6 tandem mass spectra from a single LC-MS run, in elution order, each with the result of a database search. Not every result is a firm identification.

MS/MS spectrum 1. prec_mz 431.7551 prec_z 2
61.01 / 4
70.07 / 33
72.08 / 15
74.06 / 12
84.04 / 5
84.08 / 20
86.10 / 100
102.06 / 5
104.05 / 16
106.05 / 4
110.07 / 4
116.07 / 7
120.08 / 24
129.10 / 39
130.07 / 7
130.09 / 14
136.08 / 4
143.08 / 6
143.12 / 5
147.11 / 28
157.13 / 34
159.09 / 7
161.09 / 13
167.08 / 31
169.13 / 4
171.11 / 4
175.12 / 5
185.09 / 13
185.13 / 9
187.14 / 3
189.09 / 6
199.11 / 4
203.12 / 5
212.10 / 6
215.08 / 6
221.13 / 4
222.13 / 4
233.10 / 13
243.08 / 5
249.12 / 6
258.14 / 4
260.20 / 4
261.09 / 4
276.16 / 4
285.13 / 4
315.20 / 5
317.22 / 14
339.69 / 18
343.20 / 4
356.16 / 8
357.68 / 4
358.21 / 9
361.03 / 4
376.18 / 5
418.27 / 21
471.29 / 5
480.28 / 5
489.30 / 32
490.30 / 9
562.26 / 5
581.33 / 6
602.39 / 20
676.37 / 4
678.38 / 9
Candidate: ALPTYAVK, probability 0.80 or something else, probability 0.20
Measured neutral mass: 861.496 Da
Assigned peaks:
61.01 / 4 "?"
70.07 / 33 "Imm-P"
72.08 / 15 "Imm-V"
74.06 / 12 "Imm-T"
84.04 / 5 "?"
84.08 / 20 "Imm-K-NH3"
86.10 / 100 "Imm-L/I"
102.06 / 5 "?"
104.05 / 16 "?"
106.05 / 4 "?"
110.07 / 4 "?"
116.07 / 7 "?"
120.08 / 24 "?"
129.10 / 39 "y1-H2O"
130.07 / 7 "?"
130.09 / 14 "y1-NH3"
136.08 / 4 "Imm-Y"
143.08 / 6 "?"
143.12 / 5 "?"
147.11 / 28 "y1"
157.13 / 34 "a2"
159.09 / 7 "?"
161.09 / 13 "?"
167.08 / 31 "?"
169.13 / 4 "?"
171.11 / 4 "?"
175.12 / 5 "?"
185.09 / 13 "?"
185.13 / 9 "b2"
187.14 / 3 "?"
189.09 / 6 "?"
199.11 / 4 "?"
203.12 / 5 "?"
212.10 / 6 "?"
215.08 / 6 "?"
221.13 / 4 "?"
222.13 / 4 "?"
233.10 / 13 "?"
243.08 / 5 "?"
249.12 / 6 "?"
258.14 / 4 "?"
260.20 / 4 "?"
261.09 / 4 "?"
276.16 / 4 "?"
285.13 / 4 "?"
315.20 / 5 "?"
317.22 / 14 "y3"
339.69 / 18 "y6++"
343.20 / 4 "?"
356.16 / 8 "?"
357.68 / 4 "?"
358.21 / 9 "?"
361.03 / 4 "?"
376.18 / 5 "?"
418.27 / 21 "?"
471.29 / 5 "?"
480.28 / 5 "y4"
489.30 / 32 "?"
490.30 / 9 "?"
562.26 / 5 "?"
581.33 / 6 "y5"
602.39 / 20 "?"
676.37 / 4 "?"
678.38 / 9 "y6"

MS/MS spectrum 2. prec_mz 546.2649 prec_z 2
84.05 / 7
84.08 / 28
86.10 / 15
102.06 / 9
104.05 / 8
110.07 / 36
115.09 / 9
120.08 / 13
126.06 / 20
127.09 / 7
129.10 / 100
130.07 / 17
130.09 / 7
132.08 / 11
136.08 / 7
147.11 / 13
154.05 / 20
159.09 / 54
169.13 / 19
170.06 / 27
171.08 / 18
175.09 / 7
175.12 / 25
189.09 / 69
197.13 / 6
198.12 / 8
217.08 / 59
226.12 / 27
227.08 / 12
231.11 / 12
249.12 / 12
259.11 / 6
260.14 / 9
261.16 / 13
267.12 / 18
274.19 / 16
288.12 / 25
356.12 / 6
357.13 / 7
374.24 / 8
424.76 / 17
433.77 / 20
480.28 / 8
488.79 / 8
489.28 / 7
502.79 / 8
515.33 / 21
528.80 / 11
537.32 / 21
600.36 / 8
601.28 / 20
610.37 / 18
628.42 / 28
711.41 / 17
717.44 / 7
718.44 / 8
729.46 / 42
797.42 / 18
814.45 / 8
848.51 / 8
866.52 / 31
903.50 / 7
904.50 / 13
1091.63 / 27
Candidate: MYPVPDDVR, probability 0.60 or something else, probability 0.40
Measured neutral mass: 1090.515 Da
Assigned peaks:
84.05 / 7 "?"
84.08 / 28 "?"
86.10 / 15 "?"
102.06 / 9 "?"
104.05 / 8 "Imm-M"
110.07 / 36 "?"
115.09 / 9 "?"
120.08 / 13 "?"
126.06 / 20 "?"
127.09 / 7 "?"
129.10 / 100 "?"
130.07 / 17 "?"
130.09 / 7 "?"
132.08 / 11 "?"
136.08 / 7 "Imm-Y"
147.11 / 13 "?"
154.05 / 20 "?"
159.09 / 54 "?"
169.13 / 19 "?"
170.06 / 27 "?"
171.08 / 18 "?"
175.09 / 7 "?"
175.12 / 25 "y1"
189.09 / 69 "?"
197.13 / 6 "?"
198.12 / 8 "?"
217.08 / 59 "?"
226.12 / 27 "?"
227.08 / 12 "?"
231.11 / 12 "?"
249.12 / 12 "?"
259.11 / 6 "?"
260.14 / 9 "?"
261.16 / 13 "?"
267.12 / 18 "a2"
274.19 / 16 "y2"
288.12 / 25 "?"
356.12 / 6 "?"
357.13 / 7 "?"
374.24 / 8 "?"
424.76 / 17 "?"
433.77 / 20 "?"
480.28 / 8 "?"
488.79 / 8 "?"
489.28 / 7 "?"
502.79 / 8 "?"
515.33 / 21 "?"
528.80 / 11 "?"
537.32 / 21 "?"
600.36 / 8 "?"
601.28 / 20 "y5"
610.37 / 18 "?"
628.42 / 28 "?"
711.41 / 17 "?"
717.44 / 7 "?"
718.44 / 8 "?"
729.46 / 42 "?"
797.42 / 18 "y7"
814.45 / 8 "?"
848.51 / 8 "?"
866.52 / 31 "?"
903.50 / 7 "?"
904.50 / 13 "?"
1091.63 / 27 "?"

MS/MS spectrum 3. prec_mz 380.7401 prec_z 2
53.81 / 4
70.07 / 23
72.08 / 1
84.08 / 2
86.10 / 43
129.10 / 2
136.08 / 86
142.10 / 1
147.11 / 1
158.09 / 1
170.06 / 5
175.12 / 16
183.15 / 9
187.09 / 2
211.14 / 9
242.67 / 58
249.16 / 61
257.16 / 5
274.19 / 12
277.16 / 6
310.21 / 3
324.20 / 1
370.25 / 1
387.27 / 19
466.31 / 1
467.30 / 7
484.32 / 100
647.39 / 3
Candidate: IPKAGFK, probability 0.65 or something else, probability 0.35
Measured neutral mass: 759.466 Da
Assigned peaks:
53.81 / 4 "?"
70.07 / 23 "Imm-P"
72.08 / 1 "?"
84.08 / 2 "Imm-K-NH3"
86.10 / 43 "Imm-L/I"
129.10 / 2 "y1-H2O"
136.08 / 86 "?"
142.10 / 1 "?"
147.11 / 1 "y1"
158.09 / 1 "?"
170.06 / 5 "?"
175.12 / 16 "?"
183.15 / 9 "a2"
187.09 / 2 "?"
211.14 / 9 "b2"
242.67 / 58 "?"
249.16 / 61 "?"
257.16 / 5 "internal-KAG"
274.19 / 12 "?"
277.16 / 6 "y2-NH3"
310.21 / 3 "?"
324.20 / 1 "y6++"
370.25 / 1 "?"
387.27 / 19 "?"
466.31 / 1 "?"
467.30 / 7 "b5"
484.32 / 100 "?"
647.39 / 3 "y6"

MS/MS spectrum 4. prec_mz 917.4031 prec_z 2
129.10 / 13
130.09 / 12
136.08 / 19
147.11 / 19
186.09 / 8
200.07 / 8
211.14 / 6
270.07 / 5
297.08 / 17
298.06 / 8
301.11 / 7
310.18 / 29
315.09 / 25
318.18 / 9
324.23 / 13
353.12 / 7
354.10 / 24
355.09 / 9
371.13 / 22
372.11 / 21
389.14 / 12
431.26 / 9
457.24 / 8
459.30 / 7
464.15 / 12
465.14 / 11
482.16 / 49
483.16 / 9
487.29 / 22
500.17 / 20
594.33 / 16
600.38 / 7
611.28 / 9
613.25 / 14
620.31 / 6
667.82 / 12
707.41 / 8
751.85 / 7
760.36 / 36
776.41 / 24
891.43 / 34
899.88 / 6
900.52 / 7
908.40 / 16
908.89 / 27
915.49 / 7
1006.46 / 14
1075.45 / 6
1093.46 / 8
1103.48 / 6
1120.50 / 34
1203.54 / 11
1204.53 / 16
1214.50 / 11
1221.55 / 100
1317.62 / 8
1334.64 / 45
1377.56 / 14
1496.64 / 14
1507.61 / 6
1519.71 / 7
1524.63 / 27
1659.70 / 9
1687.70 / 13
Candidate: no peptide assigned
Measured neutral mass: 1832.792 Da

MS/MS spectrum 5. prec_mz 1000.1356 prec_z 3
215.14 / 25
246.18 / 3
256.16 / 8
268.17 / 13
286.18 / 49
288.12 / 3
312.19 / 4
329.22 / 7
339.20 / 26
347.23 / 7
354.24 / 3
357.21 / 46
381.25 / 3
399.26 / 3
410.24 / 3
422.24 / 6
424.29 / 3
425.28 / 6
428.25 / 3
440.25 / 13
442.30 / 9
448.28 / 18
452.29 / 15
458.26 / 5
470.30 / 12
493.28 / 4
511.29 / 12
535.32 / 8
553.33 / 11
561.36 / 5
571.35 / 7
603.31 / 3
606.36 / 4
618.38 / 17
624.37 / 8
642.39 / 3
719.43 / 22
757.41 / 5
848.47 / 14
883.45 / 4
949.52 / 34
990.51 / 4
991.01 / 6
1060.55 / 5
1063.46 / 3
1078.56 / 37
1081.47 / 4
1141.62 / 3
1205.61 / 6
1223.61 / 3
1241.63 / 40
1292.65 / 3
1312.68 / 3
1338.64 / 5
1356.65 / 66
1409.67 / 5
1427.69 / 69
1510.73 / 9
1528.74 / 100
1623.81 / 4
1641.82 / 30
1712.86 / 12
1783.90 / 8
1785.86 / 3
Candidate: unidentified
Measured neutral mass: 2997.385 Da
Some peaks fit a peptide that may have been co-isolated: TLAALTADYETETGLTTVK, 2+, precursor 999.51. Ions: b2 215.14, y2 246.18, b3 286.18, y3 347.23, b4 357.21, y4 448.28, b5 470.30, y5 561.36, b6 571.35, y6 618.38, y7 719.43, b8 757.41, y8 848.47, y9 949.52, y10 1078.56, y11 1241.63, y12 1356.65, y13 1427.69, y14 1528.74, y15 1641.82, y16 1712.86, y17 1783.90

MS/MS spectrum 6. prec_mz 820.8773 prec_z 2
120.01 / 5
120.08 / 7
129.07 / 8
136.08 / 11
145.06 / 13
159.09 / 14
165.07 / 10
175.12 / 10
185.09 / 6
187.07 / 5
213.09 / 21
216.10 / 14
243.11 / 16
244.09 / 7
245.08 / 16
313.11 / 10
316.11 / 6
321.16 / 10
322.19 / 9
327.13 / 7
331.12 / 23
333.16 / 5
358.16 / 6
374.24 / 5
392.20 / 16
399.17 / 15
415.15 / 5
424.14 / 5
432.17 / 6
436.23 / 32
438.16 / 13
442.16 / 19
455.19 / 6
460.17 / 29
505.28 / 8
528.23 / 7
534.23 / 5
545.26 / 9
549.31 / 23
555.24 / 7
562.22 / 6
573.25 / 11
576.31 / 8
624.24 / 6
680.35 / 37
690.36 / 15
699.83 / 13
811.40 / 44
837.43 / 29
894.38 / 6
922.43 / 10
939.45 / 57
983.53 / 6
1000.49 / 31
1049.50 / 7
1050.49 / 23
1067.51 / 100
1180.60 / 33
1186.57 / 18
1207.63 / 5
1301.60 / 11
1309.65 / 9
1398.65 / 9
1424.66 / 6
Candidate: unidentified
Measured neutral mass: 1639.740 Da

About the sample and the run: The sample material stems from Segatella baroniae B14. The sample: strain: B14; material: cells; medium: M2-B. The protease here was trypsin. The peptide ions were fragmented by HCD; the mass spectrometer was Q Exactive HF.